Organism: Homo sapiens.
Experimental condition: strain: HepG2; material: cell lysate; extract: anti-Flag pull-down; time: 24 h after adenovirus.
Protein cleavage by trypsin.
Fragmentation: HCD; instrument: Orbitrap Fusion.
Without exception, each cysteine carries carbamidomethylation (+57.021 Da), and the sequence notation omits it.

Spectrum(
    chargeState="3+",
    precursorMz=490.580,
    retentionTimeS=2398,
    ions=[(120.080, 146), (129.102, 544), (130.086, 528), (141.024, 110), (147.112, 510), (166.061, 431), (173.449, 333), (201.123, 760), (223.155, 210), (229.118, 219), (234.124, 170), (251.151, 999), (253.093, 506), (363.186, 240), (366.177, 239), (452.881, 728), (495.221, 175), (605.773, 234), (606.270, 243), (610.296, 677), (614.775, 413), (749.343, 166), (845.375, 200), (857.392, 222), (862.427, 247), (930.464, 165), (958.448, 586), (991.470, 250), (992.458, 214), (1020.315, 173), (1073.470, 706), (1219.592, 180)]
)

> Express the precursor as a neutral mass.
That works out to 1468.718 Da: (m/z − 1.00728) × 3.

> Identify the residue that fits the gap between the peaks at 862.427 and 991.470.
A residue mass of 129.043, that of glutamate (E), matches the observed gap of 129.043.

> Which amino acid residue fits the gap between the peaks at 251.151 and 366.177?
Between the peaks lies a gap of 115.026, matching aspartate (D), for which the residue mass is 115.027.

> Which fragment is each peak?
147.112 [y1+ +K] | 363.186 [y3+ +TD] | 749.343 [y6+ +DRD] | 862.427 [y7+ +L] | 991.470 [y8+ +E] | 1219.592 [y10+ +DL] | 610.296 [y10++] | 452.881 [y11+++ +H] | 251.151 [b2+ +LH] | 366.177 [b3+ +D] | 129.102 [y1-H2O+] | 130.086 [y1-NH3+] | 223.155 [a2+] | 495.221 [internal HDLE]

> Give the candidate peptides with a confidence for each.
LHDLELDRDTDK, 99%